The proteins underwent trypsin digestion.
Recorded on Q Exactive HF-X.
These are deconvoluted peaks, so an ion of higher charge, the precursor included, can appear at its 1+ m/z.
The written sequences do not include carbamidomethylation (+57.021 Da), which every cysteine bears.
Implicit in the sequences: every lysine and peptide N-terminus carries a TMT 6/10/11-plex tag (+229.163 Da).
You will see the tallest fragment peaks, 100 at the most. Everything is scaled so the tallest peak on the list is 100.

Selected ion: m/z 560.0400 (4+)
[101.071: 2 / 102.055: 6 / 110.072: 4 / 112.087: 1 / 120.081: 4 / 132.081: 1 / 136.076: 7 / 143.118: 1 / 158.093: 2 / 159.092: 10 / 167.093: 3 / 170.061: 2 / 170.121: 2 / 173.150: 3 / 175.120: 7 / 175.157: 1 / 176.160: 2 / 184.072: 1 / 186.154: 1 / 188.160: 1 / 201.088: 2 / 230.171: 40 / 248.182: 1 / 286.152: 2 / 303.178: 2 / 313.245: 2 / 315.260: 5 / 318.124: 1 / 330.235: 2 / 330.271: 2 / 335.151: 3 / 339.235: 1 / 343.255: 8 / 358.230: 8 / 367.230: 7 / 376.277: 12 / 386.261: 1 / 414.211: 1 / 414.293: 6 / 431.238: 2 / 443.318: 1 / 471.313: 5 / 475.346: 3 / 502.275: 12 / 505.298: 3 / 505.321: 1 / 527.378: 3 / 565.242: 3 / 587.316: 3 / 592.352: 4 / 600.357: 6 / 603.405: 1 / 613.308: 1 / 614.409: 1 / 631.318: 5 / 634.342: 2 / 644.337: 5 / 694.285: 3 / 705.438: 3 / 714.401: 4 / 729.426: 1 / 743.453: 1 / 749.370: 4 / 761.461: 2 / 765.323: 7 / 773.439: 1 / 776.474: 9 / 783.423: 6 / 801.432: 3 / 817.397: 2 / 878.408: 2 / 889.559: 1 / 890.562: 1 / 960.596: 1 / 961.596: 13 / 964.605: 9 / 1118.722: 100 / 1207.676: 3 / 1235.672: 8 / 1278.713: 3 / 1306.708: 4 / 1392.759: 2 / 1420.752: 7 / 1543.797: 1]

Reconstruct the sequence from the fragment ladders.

Converting the precursor at m/z 560.0400 (4+) to neutral mass gives 2236.131 Da.

With water plus a proton (19.018) as the starting point, the y ladder from the C-terminus reads:
y1 175.120: +156.102 = R
y2 303.178: +128.058 = Q
y3 431.238: +128.060 = Q
y4 502.275: +71.037 = A
y5 631.318: +129.043 = E
y6 817.397: +186.079 = W
Whole peptide (MH+) minus the last y ion: 1419.74 = a stretch that the mass alone does not identify

b series, read from the N-terminus, starting from a proton (1.007):
b1 358.230: +357.223 = Q with the terminal +229.16
b2 505.298: +147.068 = F
b3 634.342: +129.044 = E
b4 749.370: +115.028 = D
b5 878.408: +129.038 = E
b6 1235.672: +357.264 = K(+229.16)
b7 1306.708: +71.036 = A
b8 1420.752: +114.044 = N

We match the spectrum to QFEDEKANWEAQQR, calculated mass 2236.128 Da.

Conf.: 99%
Labelled peaks: {"101.07": "Q immonium", "102.06": "E immonium", "112.09": "R-17 immonium", "120.08": "F immonium", "158.09": "y1-17", "159.09": "W immonium", "175.12": "y1", "230.17": "intact tag", "286.15": "y2-17", "303.18": "y2", "330.24": "a1", "358.23": "b1", "414.21": "y3-17", "431.24": "y3", "502.28": "y4", "505.30": "b2", "613.31": "y5-18", "631.32": "y5", "634.34": "b3", "729.43": "int. KANW", "749.37": "b4", "817.40": "y6", "878.41": "b5", "1207.68": "a6", "1235.67": "b6", "1278.71": "a7", "1306.71": "b7", "1392.76": "a8", "1420.75": "b8"}